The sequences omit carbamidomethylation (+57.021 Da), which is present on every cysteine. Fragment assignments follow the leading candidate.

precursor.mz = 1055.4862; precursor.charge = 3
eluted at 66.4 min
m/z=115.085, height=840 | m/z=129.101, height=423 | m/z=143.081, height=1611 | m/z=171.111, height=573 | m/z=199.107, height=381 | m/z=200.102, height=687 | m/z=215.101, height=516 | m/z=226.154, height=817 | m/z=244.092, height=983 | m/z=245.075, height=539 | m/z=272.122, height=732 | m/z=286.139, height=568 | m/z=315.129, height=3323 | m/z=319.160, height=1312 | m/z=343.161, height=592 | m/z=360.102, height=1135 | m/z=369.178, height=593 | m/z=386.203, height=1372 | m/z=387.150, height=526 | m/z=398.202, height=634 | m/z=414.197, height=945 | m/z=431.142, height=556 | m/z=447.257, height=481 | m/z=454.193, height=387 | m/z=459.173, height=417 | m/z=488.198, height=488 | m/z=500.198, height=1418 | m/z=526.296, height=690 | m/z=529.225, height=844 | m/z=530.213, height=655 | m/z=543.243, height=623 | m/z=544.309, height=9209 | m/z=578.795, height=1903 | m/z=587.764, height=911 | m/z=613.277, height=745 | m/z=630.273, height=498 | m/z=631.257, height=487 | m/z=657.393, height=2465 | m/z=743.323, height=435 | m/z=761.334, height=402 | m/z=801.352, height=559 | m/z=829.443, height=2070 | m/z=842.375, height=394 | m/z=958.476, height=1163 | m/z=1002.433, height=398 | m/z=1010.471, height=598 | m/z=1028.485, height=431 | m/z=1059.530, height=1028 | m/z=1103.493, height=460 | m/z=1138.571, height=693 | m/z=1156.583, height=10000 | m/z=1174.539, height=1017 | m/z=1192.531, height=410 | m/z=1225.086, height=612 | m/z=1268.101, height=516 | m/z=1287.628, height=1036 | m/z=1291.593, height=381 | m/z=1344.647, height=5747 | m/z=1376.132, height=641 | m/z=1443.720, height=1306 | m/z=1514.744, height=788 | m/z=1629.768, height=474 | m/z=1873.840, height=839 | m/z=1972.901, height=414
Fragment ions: 319.160 is y3, 447.257 is y4, 544.309 is y5, 657.393 is y6, 829.443 is y8, 958.476 is y9, 1059.530 is y10, 1156.583 is y11, 578.795 is y11++, 1287.628 is y12, 1344.647 is y13, 1443.720 is y14, 1514.744 is y15, 1629.768 is y16, 1873.840 is y18, 1972.901 is y19, 1268.101 is y25++, 1376.132 is y27++, 143.081 is b2, 200.102 is b3, 315.129 is b4, 414.197 is b5, 529.225 is b6, 630.273 is b7, 1192.531 is b13, 1291.593 is b14, 129.101 is y1-H2O, 526.296 is y5-H2O, 1138.571 is y11-H2O, 1002.433 is b11-H2O, 1103.493 is b12-H2O, 1174.539 is b13-H2O, 115.085 is a2, 386.203 is a5, 171.111 is int. AV, 199.107 is int. PT, 215.101 is int. DV, 226.154 is int. PK, 244.092 is int. AGD, 245.075 is int. DE, 272.122 is int. GDV, 286.139 is int. AVD, 343.161 is int. AGDV, 360.102 is int. DED, 387.150 is int. GDVD, 398.202 is int. PKGD, 431.142 is int. DEDA, 459.173 is int. VDED, 500.198 is int. PTEGD
Potential peptides:
  AAGDVDTSTTTTAVDEDAVGMPTEGDIPKGDK (confidence 99%)
Precursor mass error: +0.5 ppm
Intensity explained: 89%
Bonds covered: 21 of 31
Source protein: Transmembrane protein (TGME49_258870, S8F787)
Taxon: Toxoplasma gondii
Neutral mass: 3163.437 Da

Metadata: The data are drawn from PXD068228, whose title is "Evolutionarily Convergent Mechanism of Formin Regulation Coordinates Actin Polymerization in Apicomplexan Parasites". Material from Toxoplasma gondii ME49 was analysed. Experimental condition: strain: ME49; extract: in-gel tryptic digest. The peptides come from proteins digested with trypsin. Data acquired on Orbitrap Eclipse.